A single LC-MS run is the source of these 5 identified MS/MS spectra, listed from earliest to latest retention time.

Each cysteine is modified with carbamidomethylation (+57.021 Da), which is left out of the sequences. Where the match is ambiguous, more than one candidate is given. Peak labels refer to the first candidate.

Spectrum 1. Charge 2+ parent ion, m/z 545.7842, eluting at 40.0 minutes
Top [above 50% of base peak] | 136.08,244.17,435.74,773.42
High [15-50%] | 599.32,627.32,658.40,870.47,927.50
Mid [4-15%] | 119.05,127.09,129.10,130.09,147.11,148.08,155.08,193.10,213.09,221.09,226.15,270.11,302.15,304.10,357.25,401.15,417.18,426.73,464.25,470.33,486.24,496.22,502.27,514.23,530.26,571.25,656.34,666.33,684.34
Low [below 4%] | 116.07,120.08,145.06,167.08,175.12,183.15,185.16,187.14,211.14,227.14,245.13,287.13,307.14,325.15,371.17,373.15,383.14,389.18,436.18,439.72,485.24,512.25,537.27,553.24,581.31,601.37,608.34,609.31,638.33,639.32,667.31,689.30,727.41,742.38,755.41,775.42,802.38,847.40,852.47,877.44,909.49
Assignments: 127.09 [internal-GP-CO], 129.10 [y1-H2O], 130.09 [y1-NH3], 136.08 [Imm-Y], 147.11 [y1], 155.08 [internal-GP], 183.15 [internal-LP-CO], 193.10 [a2], 211.14 [internal-LP], 213.09 [internal-PN(deam)], 221.09 [b2], 226.15 [y2-H2O], 227.14 [y2-NH3], 244.17 [y2], 245.13 [internal-ML], 270.11 [internal-GPN(deam)], 302.15 [internal-GML], 304.10 [internal-N(deam)GM], 357.25 [y3], 401.15 [internal-PN(deam)GM], 417.18 [internal-N(deam)GML], 435.74 [y8^2], 464.25 [y9^2], 470.33 [y4], 514.23 [internal-PN(deam)GML], 537.27 [parent-NH3^2], 601.37 [y5], 627.32 [internal-PN(deam)GMLL], 658.40 [y6], 773.42 [y7], 847.40 [b8], 870.47 [y8], 927.50 [y9]
Candidate: YGPN(deam)GMLLPK - 99%
Theoretical neutral mass: 1089.5529 Da | Explained intensity: 78% | Precursor neutral mass: 1089.554 Da

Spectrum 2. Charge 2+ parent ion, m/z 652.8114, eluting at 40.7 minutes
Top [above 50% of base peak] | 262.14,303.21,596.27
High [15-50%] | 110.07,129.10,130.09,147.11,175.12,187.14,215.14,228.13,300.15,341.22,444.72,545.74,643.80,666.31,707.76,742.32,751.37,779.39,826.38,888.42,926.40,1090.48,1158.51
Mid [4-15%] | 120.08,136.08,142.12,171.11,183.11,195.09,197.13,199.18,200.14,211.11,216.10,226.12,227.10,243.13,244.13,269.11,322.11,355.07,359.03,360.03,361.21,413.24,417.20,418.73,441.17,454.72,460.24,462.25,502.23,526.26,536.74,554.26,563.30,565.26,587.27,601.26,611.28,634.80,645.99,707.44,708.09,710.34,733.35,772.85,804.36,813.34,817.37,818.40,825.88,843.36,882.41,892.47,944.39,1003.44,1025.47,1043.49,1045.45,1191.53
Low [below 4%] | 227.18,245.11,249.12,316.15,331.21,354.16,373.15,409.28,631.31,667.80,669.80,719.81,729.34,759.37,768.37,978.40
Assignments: 110.07 [Imm-H], 129.10 [y1-H2O], 130.09 [y1-NH3], 147.11 [y1], 187.14 [a2], 195.09 [internal-HG], 197.13 [b2-H2O], 215.14 [b2], 244.13 [y2-H2O], 245.11 [y2-NH3], 262.14 [y2], 316.15 [internal-TVD], 361.21 [y3], 417.20 [b4], 444.72 [y8^2], 462.25 [y4], 502.23 [y9^2], 526.26 [a5], 536.74 [y10-H2O^2], 545.74 [y10^2], 554.26 [b5], 563.30 [y5], 587.27 [y11-H2O^2], 596.27 [y11^2], 611.28 [b6], 643.80 [parent-H2O^2], 733.35 [y7-H2O], 742.32 [b7], 751.37 [y7], 843.36 [b8], 888.42 [y8], 926.40 [b9-H2O], 1003.44 [y9], 1025.47 [b10-H2O], 1043.49 [b10], 1090.48 [y10], 1158.51 [b11], 1191.53 [y11]
Candidate: ITSDHGMTTVDK - 99%
Theoretical neutral mass: 1303.6078 Da | Explained intensity: 53% | Precursor neutral mass: 1303.608 Da

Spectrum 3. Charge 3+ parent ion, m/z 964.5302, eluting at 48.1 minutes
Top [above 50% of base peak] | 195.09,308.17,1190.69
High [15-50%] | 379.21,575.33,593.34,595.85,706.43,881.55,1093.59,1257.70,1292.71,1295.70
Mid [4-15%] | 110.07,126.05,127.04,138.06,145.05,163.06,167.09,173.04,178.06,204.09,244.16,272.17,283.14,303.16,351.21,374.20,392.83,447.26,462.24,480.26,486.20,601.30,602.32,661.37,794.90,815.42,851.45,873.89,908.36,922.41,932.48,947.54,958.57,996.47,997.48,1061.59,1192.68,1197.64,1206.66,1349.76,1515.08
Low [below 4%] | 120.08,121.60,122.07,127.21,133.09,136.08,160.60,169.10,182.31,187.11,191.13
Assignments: 110.07 [Imm-H], 167.09 [a2], 195.09 [b2], 244.16 [y2], 308.17 [b3], 351.21 [a4], 379.21 [b4], 462.24 [b5-H2O], 480.26 [b5], 575.33 [b6-H2O], 593.34 [b6], 595.85 [y11^2], 706.43 [b7], 794.90 [b15^2], 851.45 [b16^2], 881.55 [y8], 1093.59 [y20^2], 1190.69 [y11], 1206.66 [y22^2], 1292.71 [y24^2]
Candidate: GHLATLLPM(ox)LHTESALPPDGRPTLLPK - 90%
Theoretical neutral mass: 2890.5739 Da | Explained intensity: 61% | Precursor neutral mass: 2890.569 Da

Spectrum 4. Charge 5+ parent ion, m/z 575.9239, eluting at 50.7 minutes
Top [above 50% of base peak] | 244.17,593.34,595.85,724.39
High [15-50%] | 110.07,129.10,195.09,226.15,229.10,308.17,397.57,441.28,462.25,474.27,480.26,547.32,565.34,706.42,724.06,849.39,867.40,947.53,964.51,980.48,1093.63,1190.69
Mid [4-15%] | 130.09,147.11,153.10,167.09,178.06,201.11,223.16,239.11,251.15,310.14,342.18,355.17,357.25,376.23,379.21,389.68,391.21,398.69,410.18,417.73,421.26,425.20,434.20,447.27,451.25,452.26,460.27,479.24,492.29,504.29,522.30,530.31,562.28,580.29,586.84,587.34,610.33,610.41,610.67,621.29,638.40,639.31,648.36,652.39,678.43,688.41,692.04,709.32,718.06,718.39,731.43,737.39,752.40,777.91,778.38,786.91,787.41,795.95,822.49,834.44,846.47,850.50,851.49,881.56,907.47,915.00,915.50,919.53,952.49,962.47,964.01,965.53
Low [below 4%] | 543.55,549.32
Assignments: 110.07 [Imm-H], 129.10 [y1-H2O], 130.09 [y1-NH3], 147.11 [y1], 167.09 [a2], 195.09 [b2], 201.11 [internal-PM-CO], 223.16 [internal-HL-CO], 226.15 [y2-H2O], 229.10 [internal-PM], 239.11 [internal-HT], 244.17 [y2], 251.15 [internal-HL], 308.17 [b3], 310.14 [internal-PPD], 342.18 [internal-LPM], 357.25 [y3], 379.21 [b4], 397.57 [y11^3], 441.28 [y8^2], 452.26 [a5], 462.25 [b5-H2O], 479.24 [internal-PMLH], 480.26 [b5], 547.32 [y10^2], 565.34 [a6], 580.29 [internal-PMLHT], 586.84 [y11-H2O^2], 587.34 [y11-H2O^2 isotope], 593.34 [b6], 595.85 [y11^2], 610.33 [y17^3], 610.67 [y17^3 isotope], 652.39 [y12^2], 678.43 [a7], 688.41 [b7-H2O], 706.42 [b7], 724.06 [y20^3], 724.39 [y20^3 isotope], 731.43 [y14^2], 777.91 [b15-H2O^2], 786.91 [b15^2], 787.41 [b15^2 isotope], 795.95 [y15^2], 834.44 [b16-H2O^2], 846.47 [y16^2], 881.56 [y8], 915.00 [y17^2], 915.50 [y17^2 isotope], 1093.63 [y10], 1190.69 [y11]
Candidate: GHLATLLPMLHTESALPPDGRPTLLPK - 99%
Theoretical neutral mass: 2874.5790 Da | Explained intensity: 70% | Precursor neutral mass: 2874.583 Da

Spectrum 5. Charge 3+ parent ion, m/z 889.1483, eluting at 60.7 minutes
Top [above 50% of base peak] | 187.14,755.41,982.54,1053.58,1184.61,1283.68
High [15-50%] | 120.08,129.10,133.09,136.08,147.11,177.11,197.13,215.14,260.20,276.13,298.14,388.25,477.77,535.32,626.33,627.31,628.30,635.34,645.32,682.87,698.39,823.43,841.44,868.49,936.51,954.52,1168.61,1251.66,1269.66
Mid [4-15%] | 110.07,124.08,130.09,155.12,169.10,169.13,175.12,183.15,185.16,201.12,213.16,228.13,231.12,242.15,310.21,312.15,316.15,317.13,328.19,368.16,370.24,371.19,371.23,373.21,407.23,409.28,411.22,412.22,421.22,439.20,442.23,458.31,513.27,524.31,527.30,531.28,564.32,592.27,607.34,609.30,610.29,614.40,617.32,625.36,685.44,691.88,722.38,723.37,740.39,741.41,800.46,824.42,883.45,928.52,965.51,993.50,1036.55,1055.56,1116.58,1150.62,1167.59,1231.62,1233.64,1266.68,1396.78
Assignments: 120.08 [Imm-F], 129.10 [y1-H2O], 130.09 [y1-NH3], 136.08 [Imm-Y], 147.11 [y1], 185.16 [internal-VI-CO], 187.14 [a2], 197.13 [b2-H2O], 213.16 [internal-VI], 215.14 [b2], 228.13 [internal-NL], 231.12 [internal-VM], 242.15 [internal-QL], 260.20 [y2], 276.13 [internal-FQ], 298.14 [internal-VDT-H2O], 310.21 [internal-PVI], 316.15 [internal-VDT], 317.13 [internal-MAN], 328.19 [internal-IVD], 368.16 [internal-GYF], 370.24 [y3-H2O], 371.23 [y3-NH3], 373.21 [b4], 388.25 [y3], 409.28 [internal-PVIV], 439.20 [internal-YFQ], 442.23 [b5-H2O], 513.27 [b6-H2O], 524.31 [internal-PVIVD], 531.28 [b6], 535.32 [y4], 617.32 [a7], 625.36 [internal-PVIVDT], 627.31 [b7-H2O], 628.30 [b7-NH3], 645.32 [b7], 698.39 [y5], 755.41 [y6], 823.43 [b9-H2O], 824.42 [b9-NH3], 841.44 [b9], 868.49 [y7], 936.51 [b10-H2O], 954.52 [b10], 965.51 [y8-NH3], 982.54 [y8], 1150.62 [b12-H2O], 1167.59 [y10-NH3], 1168.61 [b12], 1184.61 [y10], 1251.66 [b13-H2O], 1269.66 [b13], 1283.68 [y11]
Candidate: TLGTSANPVIVDTIVMANLGYFQLK - 99%
Theoretical neutral mass: 2664.4197 Da | Explained intensity: 65% | Precursor neutral mass: 2664.423 Da

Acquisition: Source organism: Homo sapiens. Note that fragmentation was by HCD.